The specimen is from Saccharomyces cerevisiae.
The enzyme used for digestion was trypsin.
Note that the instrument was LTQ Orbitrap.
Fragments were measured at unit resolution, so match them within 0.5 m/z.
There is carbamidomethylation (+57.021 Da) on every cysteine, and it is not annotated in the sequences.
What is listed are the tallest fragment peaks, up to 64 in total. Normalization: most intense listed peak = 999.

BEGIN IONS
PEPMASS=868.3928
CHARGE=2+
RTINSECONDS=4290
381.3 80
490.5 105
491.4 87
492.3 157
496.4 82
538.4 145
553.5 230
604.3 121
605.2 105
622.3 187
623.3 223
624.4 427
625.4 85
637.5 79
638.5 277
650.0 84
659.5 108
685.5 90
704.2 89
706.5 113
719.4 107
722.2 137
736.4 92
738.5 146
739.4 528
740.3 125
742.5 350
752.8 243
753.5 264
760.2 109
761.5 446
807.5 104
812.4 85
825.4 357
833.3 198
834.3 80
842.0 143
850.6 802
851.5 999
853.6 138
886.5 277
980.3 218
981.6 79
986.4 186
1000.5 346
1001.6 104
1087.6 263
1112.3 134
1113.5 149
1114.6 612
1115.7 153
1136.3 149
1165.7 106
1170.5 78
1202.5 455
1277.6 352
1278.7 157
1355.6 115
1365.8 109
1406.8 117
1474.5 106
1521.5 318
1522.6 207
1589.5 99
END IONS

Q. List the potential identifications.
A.
  TIDEYNNFDAGDLDK[+6.0201] (very strong)

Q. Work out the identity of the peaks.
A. y(3) at 381.3, y(4) at 496.4, y(5) at 553.5, y(6) at 624.4, y(7) at 739.4, y(8) at 886.5, y(9) at 1000.5, y(10) at 1114.6, y(11) at 1277.6, y(12) at 1406.8, y(13) at 1521.5, y(13)++ at 761.5, b(5) at 622.3, b(6) at 736.4, b(7) at 850.6, b(12) at 1355.6, b(5)-H2O at 604.3, b(6)-NH3 at 719.4, b(7)-NH3 at 833.3, y(6) isotope at 625.4, y(7) isotope at 740.3, b(7)-NH3 isotope at 834.3, y(9) isotope at 1001.6, y(10) isotope at 1115.7, y(11) isotope at 1278.7, y(13) isotope at 1522.6

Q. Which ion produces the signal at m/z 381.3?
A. The peak at m/z 381.3 belongs to y(3), i.e. the last 3 residues (LDK), charge 1+.

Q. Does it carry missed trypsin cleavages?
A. Count: 0.

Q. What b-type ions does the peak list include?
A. b5, b6, b7 and b12.